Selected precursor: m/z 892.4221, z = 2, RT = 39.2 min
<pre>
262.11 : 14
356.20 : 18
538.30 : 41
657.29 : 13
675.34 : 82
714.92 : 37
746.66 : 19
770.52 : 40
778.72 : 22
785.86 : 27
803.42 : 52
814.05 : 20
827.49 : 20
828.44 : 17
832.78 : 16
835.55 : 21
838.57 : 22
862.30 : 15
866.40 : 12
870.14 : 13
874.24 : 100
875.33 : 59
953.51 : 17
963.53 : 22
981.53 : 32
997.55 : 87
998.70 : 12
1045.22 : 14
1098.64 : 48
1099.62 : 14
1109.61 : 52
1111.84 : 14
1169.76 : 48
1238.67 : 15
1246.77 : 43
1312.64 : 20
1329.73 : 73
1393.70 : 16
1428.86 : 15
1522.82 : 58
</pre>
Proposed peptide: LNQVC(+57.02)ATH(+57.02)QHFESR
How sure: fairly high
Next best: -
Monoisotopic mass: 1782.8220 Da; Precursor error: +4.3 ppm; Cleavages seen: 10 of 13; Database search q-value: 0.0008; Observed mass: 1782.830 Da
Peak identities: 262.11: y2, 538.30: y4, 675.34: y5, 803.42: y6, 997.55: y7, 1098.64: y8, 1169.76: y9, 1329.73: y10, 1428.86: y11, 714.92: y11++, 356.20: b3, 981.53: b8, 1109.61: b9, 1246.77: b10, 1393.70: b11, 1522.82: b12, 1312.64: y10-NH3, 963.53: b8-H2O, 953.51: a8, 998.70: y7 13C, 1099.62: y8 13C

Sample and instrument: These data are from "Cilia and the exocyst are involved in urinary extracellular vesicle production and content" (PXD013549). The biological material was derived from Canis lupus familiaris. The protein sample was treated with trypsin for digestion. The measurements were made on LTQ Orbitrap Elite. MS2 resolution: low (0.5 m/z tolerance).